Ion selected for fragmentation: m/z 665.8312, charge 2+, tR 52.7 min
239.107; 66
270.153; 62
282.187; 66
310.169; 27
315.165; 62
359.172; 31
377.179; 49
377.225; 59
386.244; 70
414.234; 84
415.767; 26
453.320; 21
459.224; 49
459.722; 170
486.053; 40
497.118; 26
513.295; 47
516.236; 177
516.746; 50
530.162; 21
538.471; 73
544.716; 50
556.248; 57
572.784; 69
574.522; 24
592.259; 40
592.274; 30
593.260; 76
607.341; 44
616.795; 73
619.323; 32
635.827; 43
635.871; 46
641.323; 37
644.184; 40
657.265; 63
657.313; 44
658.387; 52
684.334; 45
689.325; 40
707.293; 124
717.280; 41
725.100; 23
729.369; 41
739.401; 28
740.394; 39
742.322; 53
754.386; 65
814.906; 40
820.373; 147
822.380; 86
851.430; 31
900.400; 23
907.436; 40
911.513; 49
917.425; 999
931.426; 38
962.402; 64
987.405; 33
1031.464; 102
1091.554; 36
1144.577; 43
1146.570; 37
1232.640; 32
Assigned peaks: 917.425 is y7+; 516.236 is y8++; 820.373 is y6+; 707.293 is y5+; 1031.464 is y8+; 414.234 is b4+; 572.784 is y9++; 315.165 is int(SLN); 459.224 is y7++; 657.313 is prec-NH3++; 607.341 is b6-NH3+; 1144.577 is y9+; 592.259 is y4+; 739.401 is b7+; 900.400 is y7-NH3+
Interpretation: VSLNPIDAC[+57.0215]WR
Posterior probability: 99%
Could also be: -
PTMs: carbamidomethylation on C9
Formula: C58H91N17O17S
Cleavages seen: 6 of 10
Precursor neutral mass: 1329.648 Da
Residues the ladder does not order: V1-S2, A8-R11

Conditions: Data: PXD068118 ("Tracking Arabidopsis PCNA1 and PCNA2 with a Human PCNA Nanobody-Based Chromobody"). This one is from Arabidopsis thaliana. The sample: material: flower buds; genotype: pPCNA1-PCNA1-TagRFP expressing; treatment: pull-down with RFP-Trap; extract: formaldehyde cross-linked RFP-Trap immunoprecipitate. The sample was digested using trypsin. Which instrument? timsTOF Pro 2.